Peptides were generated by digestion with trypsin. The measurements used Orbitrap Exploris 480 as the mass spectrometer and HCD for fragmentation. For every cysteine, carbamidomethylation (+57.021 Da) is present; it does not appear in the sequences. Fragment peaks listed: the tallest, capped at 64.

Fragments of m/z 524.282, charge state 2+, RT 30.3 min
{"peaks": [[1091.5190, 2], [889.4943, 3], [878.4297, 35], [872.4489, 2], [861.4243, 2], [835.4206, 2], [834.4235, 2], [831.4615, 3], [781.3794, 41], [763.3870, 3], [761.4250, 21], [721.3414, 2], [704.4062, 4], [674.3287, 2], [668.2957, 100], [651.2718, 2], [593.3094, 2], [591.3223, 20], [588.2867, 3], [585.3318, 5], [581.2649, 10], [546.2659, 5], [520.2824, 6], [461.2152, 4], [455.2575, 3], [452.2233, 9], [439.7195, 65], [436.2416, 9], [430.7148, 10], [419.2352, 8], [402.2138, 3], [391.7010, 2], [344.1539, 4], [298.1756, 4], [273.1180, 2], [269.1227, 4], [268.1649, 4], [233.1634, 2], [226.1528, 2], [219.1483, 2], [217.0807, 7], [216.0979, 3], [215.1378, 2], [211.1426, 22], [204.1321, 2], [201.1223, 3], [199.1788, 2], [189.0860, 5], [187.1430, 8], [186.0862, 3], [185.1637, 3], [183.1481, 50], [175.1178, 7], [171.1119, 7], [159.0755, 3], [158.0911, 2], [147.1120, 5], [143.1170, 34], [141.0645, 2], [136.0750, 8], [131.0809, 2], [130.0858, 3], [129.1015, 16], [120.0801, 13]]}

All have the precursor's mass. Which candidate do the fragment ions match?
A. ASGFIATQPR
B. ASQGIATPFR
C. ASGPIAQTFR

B
b and y ion matches: 4 for A, 9 for B and 4 for C.

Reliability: almost certain
Fragment ions: Imm-F = 120.0801; a2 = 131.0809; b2-H2O = 141.0645; y1-NH3 = 158.0911; b2 = 159.0755; y1 = 175.1178; b3-H2O = 269.1227; b4 = 344.1539; y3-NH3 = 402.2138; y3 = 419.2352; y8-H2O(2+) = 436.2416; y4 = 520.2824; y5 = 591.3223; y6 = 704.4062; y7 = 761.4250; y8-NH3 = 872.4489; y8 = 889.4943